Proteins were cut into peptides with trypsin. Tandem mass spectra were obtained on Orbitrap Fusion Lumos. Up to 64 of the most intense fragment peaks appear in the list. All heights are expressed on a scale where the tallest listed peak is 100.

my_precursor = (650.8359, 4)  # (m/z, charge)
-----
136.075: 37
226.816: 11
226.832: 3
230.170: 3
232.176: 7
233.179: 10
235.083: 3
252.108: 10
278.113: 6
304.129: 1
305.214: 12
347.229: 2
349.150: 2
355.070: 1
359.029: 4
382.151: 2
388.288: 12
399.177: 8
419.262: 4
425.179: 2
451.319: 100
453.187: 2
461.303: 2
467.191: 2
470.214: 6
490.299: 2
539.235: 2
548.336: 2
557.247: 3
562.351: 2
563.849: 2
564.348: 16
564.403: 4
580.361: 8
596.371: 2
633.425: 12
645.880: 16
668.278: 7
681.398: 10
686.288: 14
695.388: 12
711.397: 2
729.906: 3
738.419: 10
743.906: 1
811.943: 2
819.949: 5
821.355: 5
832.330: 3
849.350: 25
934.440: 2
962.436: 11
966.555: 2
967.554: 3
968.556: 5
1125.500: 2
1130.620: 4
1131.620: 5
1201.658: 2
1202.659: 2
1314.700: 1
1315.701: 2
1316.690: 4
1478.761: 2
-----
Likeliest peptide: NHFASEYIYNAYK(+304.21)DEK(+304.21)
Reliability: 99%
Other contenders: none
PTMs: a TMTpro tag on K13 and a TMTpro tag on K16 | Formula: C107[13C]14H176N24[15N]4O35 | Error: -2.3 ppm | Matched intensity: 75% | Bond coverage: 14 of 15 | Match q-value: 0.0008 | Measured neutral mass: 2599.314 Da | Order not fixed by the main ion series: N1-H2
Explained peaks: y1 451.32, y2 580.36, y3 695.39, y4^2+ 564.35, y5^2+ 645.88, y6^2+ 681.40, y7^2+ 738.42, y8^2+ 819.95, b2 252.11, b3 399.18, b4 470.21, b5 557.25, b6 686.29, b7 849.35, b7^2+ 425.18, b8 962.44, b9 1125.50, y2-18 562.35, y7-17^2+ 729.91, b2-17 235.08, b3-17 382.15, b4-17 453.19, b5-18 539.24, b6-18 668.28, b7-17 832.33, a7 821.36, a8 934.44, internal YN 278.11, internal YNA 349.15, internal K(+304.21)D 548.34, internal YK(+304.21) 596.37, internal YK(+304.21)D 711.40, immonium Y 136.08, cleaved tag 305.21